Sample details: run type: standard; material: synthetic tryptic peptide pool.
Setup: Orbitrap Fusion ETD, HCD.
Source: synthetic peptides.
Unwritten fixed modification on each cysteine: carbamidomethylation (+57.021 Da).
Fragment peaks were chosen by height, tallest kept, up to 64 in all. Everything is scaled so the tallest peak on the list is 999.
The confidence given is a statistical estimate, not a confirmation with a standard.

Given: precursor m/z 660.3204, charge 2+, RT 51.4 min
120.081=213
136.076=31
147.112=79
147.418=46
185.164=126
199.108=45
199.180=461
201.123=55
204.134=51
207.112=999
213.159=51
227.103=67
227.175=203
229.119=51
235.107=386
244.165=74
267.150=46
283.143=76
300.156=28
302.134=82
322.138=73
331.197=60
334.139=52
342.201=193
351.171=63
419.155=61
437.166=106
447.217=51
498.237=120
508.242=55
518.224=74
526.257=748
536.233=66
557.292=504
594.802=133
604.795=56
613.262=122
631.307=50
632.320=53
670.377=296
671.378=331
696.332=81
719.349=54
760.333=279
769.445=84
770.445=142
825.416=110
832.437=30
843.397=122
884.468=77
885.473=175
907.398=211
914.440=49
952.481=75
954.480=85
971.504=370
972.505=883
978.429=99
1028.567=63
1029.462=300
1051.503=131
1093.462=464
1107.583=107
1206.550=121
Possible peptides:
1. ILDAFFDFM[Oxidation]GK [confident]
Formula: C63H90N12O17S | Calculated mass: 1318.6268 Da | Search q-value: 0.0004 | Neutral mass: 1318.626 Da | Residues whose order the peaks leave open: none
Fragment assignments: 120.081 -> immonium F | 147.112 -> y1 | 199.180 -> a2 | 204.134 -> y2 | 227.175 -> b2 | 300.156 -> internal LDA | 334.139 -> y3-NH3 | 342.201 -> b3 | 351.171 -> y3 | 447.217 -> internal LDAF | 498.237 -> y4 | 613.262 -> y5 | 696.332 -> y6-CH4SO | 760.333 -> y6 | 843.397 -> y7-CH4SO | 907.398 -> y7 | 914.440 -> y8-CH4SO | 978.429 -> y8 | 1029.462 -> y9-CH4SO | 1093.462 -> y9 | 1206.550 -> y10